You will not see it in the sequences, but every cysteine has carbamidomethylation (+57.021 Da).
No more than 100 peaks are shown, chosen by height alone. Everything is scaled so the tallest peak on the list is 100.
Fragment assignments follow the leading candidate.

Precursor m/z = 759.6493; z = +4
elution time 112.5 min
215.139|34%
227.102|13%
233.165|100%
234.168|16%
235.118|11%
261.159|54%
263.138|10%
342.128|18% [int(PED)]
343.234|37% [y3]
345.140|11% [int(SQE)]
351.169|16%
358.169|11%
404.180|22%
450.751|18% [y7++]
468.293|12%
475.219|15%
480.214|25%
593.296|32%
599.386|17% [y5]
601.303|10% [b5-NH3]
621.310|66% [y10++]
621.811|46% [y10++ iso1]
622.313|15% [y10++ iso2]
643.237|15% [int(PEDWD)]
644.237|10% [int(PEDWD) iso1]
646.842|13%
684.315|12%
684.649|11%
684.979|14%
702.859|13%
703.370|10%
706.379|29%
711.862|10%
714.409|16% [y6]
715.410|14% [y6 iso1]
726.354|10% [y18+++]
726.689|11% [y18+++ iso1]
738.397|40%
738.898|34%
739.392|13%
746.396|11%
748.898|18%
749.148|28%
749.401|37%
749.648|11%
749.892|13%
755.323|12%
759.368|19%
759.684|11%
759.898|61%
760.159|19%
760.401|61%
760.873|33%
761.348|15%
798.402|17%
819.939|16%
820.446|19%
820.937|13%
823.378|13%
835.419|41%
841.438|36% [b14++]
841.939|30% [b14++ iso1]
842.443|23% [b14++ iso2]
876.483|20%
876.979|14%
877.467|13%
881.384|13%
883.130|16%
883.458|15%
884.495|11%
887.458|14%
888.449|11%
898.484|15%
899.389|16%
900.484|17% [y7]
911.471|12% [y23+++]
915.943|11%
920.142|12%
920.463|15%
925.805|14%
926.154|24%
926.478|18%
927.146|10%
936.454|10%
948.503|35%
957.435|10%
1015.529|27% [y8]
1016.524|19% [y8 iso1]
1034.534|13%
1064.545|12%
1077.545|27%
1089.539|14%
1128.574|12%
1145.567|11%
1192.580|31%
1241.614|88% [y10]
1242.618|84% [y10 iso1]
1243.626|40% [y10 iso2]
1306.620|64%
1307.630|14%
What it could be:
* [Carbamyl]-FLEGKIKPHLMSQELPEDWDKQPVK - very likely, 85%
* other - long shot, 15%
Mods: carbamylation on the N-terminus
Molecular formula: C138H215N35O40S
Calculated mass: 3034.5586 Da
Precursor mass error: +3.1 ppm
Cleavages seen: 9 of 24
Residues whose order the peaks leave open: F1-L2, E3-K7, P8-E14, P16-E17, K21-Q22, P23-K25

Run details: Species of origin: Homo sapiens. Sample details: strain: LoVo. Protease for the digest: trypsin. Precursors were fragmented using HCD.